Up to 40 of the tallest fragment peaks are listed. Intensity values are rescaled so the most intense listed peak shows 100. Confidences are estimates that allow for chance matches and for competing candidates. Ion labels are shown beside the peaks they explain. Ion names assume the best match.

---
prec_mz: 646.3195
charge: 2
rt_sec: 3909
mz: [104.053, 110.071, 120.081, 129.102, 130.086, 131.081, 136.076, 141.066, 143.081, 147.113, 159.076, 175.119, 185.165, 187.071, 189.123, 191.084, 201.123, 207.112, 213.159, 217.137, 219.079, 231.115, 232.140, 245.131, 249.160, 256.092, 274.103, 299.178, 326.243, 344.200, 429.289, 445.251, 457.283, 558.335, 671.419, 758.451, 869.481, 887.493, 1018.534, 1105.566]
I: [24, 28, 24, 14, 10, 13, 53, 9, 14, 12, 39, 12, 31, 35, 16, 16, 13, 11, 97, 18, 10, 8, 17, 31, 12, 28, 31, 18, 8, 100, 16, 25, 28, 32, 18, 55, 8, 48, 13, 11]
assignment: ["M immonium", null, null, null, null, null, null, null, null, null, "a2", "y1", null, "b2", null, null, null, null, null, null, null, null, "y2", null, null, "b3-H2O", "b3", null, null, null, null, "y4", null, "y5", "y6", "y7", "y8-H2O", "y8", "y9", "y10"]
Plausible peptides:
- DASMESLLNVGR (99%)
PTMs: none
Precursor error: +0.5 ppm
Cleavages seen: 9 of 11
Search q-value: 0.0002
Protein: Kinesin heavy chain 73, isoform E (Khc-73, A0A0B4KFR5)
Position in protein: 1371-1382
Organism: Drosophila melanogaster
Measured neutral mass: 1290.624 Da
Order taken from the database: D1-A2, N9-V10

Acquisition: The origin of the sample is Drosophila melanogaster. The enzyme used for digestion was trypsin. The instrument in this experiment was Q Exactive; ions were fragmented by HCD.